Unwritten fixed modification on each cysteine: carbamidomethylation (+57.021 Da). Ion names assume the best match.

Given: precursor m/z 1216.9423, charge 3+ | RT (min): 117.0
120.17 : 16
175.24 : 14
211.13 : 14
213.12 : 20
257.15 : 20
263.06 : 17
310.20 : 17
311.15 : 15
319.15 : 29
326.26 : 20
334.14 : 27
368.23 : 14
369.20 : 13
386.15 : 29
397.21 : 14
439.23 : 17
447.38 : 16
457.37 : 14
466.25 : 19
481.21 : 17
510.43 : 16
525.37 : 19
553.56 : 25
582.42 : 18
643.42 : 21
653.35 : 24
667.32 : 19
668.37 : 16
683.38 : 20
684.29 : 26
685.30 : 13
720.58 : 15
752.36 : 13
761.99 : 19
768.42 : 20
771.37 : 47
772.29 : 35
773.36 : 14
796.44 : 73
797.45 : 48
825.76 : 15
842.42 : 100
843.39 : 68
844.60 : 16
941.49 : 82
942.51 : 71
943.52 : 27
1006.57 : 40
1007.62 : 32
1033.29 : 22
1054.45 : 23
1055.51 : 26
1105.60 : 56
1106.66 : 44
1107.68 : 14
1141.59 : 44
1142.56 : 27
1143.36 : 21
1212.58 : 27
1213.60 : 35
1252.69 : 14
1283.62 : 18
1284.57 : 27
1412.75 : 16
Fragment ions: 175.24 [y1 +R], 319.15 [y3 +GS], 466.25 [y4 +F], 684.29 [y5 +W[Dioxidation]], 771.37 [y6 +S], 842.42 [y7 +A], 941.49 [y8 +V], 1054.45 [y9 +I], 1141.59 [y10 +S], 1212.58 [y11 +A], 1283.62 [y12 +A], 386.15 [b3 +DNR], 582.42 [b5 +PV], 683.38 [b6 +T], 796.44 [b7 +L], 447.38 [b8++ +P], 1006.57 [b9 +I], 1105.60 [b10 +V], 553.56 [b10++], 1252.69 [b11 +F], 1055.51 [b19++], 667.32 [y5-NH3], 213.12 [b2-NH3], 368.23 [b3-H2O], 768.42 [a7], 120.17 [F immonium], 685.30 [y5 isotope], 797.45 [b7 isotope], 843.39 [y7 isotope], 1007.62 [b9 isotope], 1106.66 [b10 isotope], 1142.56 [y10 isotope]
Proposed peptide: DNRPVTLPIVFADM[Oxidation]PDLAQQQAASIVASW[Dioxidation]FGSR (prob. 90%)
Molecular formula: C161H250N44O51S | Monoisotopic mass: 3647.8042 Da | Error: +0.2 ppm | Intensity explained: 62% | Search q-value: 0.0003 | Order taken from the database: D1-R3, P4-V5, A12-Q19, G31-S32

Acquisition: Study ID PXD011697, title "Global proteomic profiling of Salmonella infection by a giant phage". The sample: organism: Salmonella enterica serovar Typhimurium; material: cells; medium: M9CA medium with glucose. The digesting enzyme was trypsin. Measurements were performed with Orbitrap Fusion Lumos as the instrument. Low-resolution MS/MS; allow 0.5 m/z on fragment masses.